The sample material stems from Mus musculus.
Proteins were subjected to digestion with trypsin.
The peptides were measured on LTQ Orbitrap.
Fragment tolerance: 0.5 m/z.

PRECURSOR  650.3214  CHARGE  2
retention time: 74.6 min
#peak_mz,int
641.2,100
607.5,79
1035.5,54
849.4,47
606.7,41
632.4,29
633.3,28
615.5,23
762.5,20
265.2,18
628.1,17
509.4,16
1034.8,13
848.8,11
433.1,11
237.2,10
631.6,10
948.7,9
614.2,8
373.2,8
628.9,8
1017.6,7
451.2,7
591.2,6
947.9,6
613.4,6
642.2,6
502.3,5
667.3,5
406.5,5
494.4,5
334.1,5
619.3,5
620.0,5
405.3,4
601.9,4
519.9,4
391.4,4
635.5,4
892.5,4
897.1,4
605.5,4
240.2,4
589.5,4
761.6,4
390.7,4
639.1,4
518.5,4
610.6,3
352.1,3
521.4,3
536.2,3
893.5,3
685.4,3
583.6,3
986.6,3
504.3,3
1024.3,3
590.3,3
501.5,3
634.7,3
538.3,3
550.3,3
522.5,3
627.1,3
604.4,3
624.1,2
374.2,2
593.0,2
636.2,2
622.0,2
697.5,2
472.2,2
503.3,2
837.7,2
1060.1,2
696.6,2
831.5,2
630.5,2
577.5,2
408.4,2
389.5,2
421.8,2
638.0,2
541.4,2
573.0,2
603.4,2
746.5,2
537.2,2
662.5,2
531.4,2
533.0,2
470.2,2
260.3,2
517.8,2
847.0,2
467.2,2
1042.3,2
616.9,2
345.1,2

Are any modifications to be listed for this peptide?
Yes. To be listed: a heavy SILAC label on K11.

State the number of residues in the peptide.
Residues: 11.

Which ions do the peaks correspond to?
240.2 -> y2, 615.5 -> y5, 762.5 -> y6, 849.4 -> y7, 948.7 -> y8, 1035.5 -> y9, 265.2 -> b2, 352.1 -> b3, 451.2 -> b4, 538.3 -> b5, 685.4 -> b6, 831.5 -> y7-H2O, 1017.6 -> y9-H2O, 509.4 -> y9-H2O++, 334.1 -> b3-H2O, 433.1 -> b4-H2O, 667.3 -> b6-H2O, 237.2 -> a2, 641.2 -> parent-H2O++

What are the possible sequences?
{"TYSVSFPMFSK[Label:13C(6)]": 0.99}

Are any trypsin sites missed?
No missed cleavages.

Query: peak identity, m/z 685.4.
m/z 685.4 is labelled b6, which refers to the first 6 residues (TYSVSF), charge 1+.

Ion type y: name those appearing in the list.
y2, y5, y6, y7, y8 and y9.